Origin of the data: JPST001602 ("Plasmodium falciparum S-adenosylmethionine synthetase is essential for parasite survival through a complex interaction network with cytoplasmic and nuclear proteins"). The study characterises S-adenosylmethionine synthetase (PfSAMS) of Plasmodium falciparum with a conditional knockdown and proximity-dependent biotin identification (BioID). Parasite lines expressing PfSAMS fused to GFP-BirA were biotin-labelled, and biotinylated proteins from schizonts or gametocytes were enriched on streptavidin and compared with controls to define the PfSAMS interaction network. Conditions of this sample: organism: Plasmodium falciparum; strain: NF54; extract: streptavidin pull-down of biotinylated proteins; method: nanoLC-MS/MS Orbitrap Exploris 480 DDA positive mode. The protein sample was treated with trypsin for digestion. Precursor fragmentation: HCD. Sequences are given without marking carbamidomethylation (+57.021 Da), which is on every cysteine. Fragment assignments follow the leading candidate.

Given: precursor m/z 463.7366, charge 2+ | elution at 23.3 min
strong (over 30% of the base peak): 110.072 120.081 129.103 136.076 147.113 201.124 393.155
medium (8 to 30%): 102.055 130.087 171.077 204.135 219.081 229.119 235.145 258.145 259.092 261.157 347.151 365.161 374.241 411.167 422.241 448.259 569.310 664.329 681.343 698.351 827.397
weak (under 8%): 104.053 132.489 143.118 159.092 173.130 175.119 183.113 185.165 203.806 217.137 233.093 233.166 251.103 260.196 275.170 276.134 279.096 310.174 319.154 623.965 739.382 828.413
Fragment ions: 147.113 is y1 | 275.170 is y2 | 422.241 is y3 | 569.310 is y4 | 698.351 is y5 | 827.397 is y6 | 229.119 is b2 | 129.103 is y1-18 | 130.087 is y1-17 | 258.145 is y2-17 | 201.124 is a2 | 102.055 is imm. E | 120.081 is imm. F
Potential peptides:
#1 VEEFFQK (99%)
Modifications: none; Elemental formula: C44H63N9O13; Calculated mass: 925.4545 Da; Share of listed intensity explained: 37%; Bond coverage: 6 of 6; Precursor neutral mass: 925.459 Da